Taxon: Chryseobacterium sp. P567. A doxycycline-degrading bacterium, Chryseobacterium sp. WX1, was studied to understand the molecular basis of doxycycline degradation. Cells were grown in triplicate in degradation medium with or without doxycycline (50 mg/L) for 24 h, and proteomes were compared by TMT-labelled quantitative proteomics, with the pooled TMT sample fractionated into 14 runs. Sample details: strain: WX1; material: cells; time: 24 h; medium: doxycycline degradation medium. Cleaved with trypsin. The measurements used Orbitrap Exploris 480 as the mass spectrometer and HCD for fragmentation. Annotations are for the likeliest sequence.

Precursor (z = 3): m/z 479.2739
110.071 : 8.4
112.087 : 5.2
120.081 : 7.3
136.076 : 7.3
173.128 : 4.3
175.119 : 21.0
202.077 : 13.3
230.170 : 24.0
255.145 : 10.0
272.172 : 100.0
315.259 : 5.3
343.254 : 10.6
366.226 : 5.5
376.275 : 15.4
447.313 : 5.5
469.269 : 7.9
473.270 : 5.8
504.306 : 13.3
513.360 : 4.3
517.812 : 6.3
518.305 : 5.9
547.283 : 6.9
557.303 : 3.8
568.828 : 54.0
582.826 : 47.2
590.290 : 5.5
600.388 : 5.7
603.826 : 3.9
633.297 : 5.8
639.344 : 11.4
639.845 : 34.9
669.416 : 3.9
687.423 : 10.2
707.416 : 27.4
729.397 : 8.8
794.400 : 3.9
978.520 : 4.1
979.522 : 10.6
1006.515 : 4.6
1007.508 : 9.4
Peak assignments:
175.12,y1 +R
272.17,y2 +P
547.28,y11++
343.25,b1 +(tmt)-I
513.36,b3 +LG
600.39,b4 +S
687.42,b5 +S
255.15,y2-NH3
633.30,y6-NH3
669.42,b5-H2O
315.26,a1
473.27,p-H2O+++
112.09,immonium R-NH3
230.17,whole tag
Possible sequences:
* (tmt)-ILGSSVAGVEPR + a sodium ion in place of a proton (+21.982 Da) (site open) (fairly confident)